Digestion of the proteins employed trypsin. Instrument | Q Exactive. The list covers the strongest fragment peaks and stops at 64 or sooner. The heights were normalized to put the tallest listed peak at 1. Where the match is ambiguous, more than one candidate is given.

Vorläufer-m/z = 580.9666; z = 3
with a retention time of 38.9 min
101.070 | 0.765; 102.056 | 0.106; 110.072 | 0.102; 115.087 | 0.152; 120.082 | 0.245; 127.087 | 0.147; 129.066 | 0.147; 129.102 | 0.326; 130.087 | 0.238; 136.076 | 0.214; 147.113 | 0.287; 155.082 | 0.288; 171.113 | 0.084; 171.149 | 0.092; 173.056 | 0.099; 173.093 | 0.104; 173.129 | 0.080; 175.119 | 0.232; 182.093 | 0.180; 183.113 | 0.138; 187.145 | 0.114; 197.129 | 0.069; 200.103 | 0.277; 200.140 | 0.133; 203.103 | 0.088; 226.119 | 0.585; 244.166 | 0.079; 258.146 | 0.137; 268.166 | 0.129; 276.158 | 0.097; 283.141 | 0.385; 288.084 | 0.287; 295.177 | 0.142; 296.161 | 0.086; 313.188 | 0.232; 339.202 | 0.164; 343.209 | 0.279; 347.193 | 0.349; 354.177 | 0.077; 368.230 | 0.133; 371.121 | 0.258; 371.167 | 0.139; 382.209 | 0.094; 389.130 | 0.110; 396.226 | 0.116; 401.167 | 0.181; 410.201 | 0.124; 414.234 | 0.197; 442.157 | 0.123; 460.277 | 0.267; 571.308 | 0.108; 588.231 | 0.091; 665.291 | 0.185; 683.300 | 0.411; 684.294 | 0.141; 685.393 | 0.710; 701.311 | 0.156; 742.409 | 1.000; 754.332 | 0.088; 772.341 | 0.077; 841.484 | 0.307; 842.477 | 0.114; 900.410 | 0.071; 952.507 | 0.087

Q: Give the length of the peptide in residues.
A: 17 amino acid residues.

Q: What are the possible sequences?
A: QAIDGDTAQVGPQIAEK [high, 99%]

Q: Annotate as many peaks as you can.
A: 101.070 = a1; 102.056 = imm. E; 127.087 = int GP-CO; 129.102 = y1-H2O; 130.087 = y1-NH3; 147.113 = y1; 155.082 = int GP; 173.056 = int DG; 173.093 = int TA; 182.093 = b2-H2O; 200.103 = b2; 226.119 = int PQ; 258.146 = y2-H2O; 276.158 = y2; 283.141 = int GPQ; 288.084 = int DGD; 295.177 = b3-H2O; 296.161 = b3-NH3; 313.188 = b3; 339.202 = int PQI; 347.193 = y3; 382.209 = int QVGP; 389.130 = int DGDT; 396.226 = int GPQI; 401.167 = int IDGD; 410.201 = b4-H2O; 460.277 = y4; 683.300 = b7-H2O; 685.393 = y6; 701.311 = b7; 742.409 = y7; 754.332 = b8-H2O; 772.341 = b8; 841.484 = y8; 900.410 = b9; 952.507 = y9-NH3

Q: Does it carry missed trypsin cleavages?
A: No missed cleavages.

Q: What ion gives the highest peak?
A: m/z 742.409 = y7; the last 7 residues (GPQIAEK), charge 1+.

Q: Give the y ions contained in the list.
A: y1, y2, y3, y4, y6, y7 and y8.